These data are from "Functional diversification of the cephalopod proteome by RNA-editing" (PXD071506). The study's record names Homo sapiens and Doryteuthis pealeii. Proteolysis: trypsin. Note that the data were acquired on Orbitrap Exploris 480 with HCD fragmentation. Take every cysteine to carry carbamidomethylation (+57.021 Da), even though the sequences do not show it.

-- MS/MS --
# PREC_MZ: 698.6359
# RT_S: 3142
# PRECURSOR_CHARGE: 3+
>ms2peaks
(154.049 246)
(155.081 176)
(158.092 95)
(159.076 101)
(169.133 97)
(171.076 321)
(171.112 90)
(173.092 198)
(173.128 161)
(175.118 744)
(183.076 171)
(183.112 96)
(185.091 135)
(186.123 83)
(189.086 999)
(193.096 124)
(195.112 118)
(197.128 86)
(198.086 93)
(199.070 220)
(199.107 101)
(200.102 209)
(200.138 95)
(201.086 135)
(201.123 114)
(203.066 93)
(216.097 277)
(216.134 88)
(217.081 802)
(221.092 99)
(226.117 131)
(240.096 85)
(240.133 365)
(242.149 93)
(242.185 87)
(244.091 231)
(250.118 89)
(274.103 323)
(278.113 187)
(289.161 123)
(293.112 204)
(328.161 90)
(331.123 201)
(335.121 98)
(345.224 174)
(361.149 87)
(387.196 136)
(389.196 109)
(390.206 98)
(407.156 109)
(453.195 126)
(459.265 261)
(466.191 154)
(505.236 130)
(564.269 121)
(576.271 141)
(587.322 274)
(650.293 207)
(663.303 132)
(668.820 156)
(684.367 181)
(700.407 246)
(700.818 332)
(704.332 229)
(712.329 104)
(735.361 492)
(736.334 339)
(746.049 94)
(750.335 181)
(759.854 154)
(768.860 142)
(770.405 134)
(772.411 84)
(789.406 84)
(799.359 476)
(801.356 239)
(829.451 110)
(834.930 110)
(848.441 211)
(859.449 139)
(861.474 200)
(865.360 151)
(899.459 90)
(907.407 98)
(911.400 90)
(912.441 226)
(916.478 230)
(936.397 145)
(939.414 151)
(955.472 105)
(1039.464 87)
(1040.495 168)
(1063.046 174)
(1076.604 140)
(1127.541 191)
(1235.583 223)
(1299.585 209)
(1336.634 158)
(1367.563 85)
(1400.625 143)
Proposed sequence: SEGGYEATGDSQISMKM(ox)MR 50%; or SEGGYEATGDSQISMKMM(ox)R 45%; or SEGGYEATGDSQISM(ox)KMMR 5%
From protein: 70 kDa neurofilament protein (Q01241)
Measured neutral mass: 2092.886 Da
Peak labels for the leading candidate:
158.09,y1-NH3
175.12,y1
189.09,a2
199.07,b2-H2O
217.08,b2
244.09,internal-EGG
274.10,b3
278.11,internal-GGY
331.12,b4
389.20,y3-CH4SO
407.16,internal-EGGY
453.20,y3
564.27,y9^2
650.29,y11^2
668.82,y12-CH4SO^2
700.82,y12^2
704.33,y13-CH4SO^2
712.33,y5
735.36,y6-CH4SO
736.33,y13^2
799.36,y6
848.44,y7-CH4SO
907.41,y17-CH4SO^2
912.44,y7
939.41,y17^2
1040.50,y8
1127.54,y9
1235.58,y11-CH4SO
1299.59,y11
1336.63,y12-CH4SO
1400.63,y12